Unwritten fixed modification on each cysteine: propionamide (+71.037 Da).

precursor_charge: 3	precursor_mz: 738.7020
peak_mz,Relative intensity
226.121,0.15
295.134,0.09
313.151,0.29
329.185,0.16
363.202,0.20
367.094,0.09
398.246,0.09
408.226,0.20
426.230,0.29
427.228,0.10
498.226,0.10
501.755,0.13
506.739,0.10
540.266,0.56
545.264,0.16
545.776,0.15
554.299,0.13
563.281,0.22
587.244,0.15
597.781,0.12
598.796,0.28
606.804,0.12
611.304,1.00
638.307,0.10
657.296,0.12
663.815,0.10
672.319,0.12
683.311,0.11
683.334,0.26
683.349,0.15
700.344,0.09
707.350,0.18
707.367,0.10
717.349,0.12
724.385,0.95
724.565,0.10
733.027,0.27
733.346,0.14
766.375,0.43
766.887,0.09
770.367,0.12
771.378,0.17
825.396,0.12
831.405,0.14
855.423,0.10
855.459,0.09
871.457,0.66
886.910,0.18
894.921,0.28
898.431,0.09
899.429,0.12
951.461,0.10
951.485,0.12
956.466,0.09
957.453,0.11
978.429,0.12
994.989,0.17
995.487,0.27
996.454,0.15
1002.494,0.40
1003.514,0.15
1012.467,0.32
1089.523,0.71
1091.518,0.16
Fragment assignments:
b(2) 226.121
b(3)-18 295.134
b(3) 313.151
b(4)-18 408.226
b(4) 426.230
y(8)^2+ 501.755
y(4) 540.266
y(9)^2+ 545.264
b(5) 554.299
y(5) 611.304
b(6) 683.334
y(6)-17 707.350
y(6) 724.385
precursor-17^3+ 733.027
y(13)^2+ 766.375
b(7) 770.367
y(7) 871.457
y(15)^2+ 894.921
b(8) 898.431
y(16)^2+ 951.461
y(17)^2+ 994.989
y(17)^2+ M+1 995.487
y(8) 1002.494
b(9) 1012.467
y(9) 1089.523
Assignment: PQSIQESQNLSMFLANHNR
Confidence: 0.99
Monoisotopic mass: 2213.0647 Da | Error: +8.8 ppm | Backbone bonds with an ion: 14 of 18 | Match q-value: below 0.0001 | Protein match: Cytoplasmic FMR1-interacting protein 2 (CYFIP2, Q96F07) | Residues: 201-219 | Species: Homo sapiens | Peptide ends: one end was not made by the enzyme | Order taken from the database: P1-Q2, N16-R19

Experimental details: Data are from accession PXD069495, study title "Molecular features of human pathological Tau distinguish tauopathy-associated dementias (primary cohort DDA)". Species of origin: Homo sapiens. Sample details: material: cerebral cortex; clinical group: chronic traumatic encephalopathy; extract: sarkosyl-insoluble fraction. Peptides were generated by digestion with trypsin. Analysis was carried out on timsTOF Pro.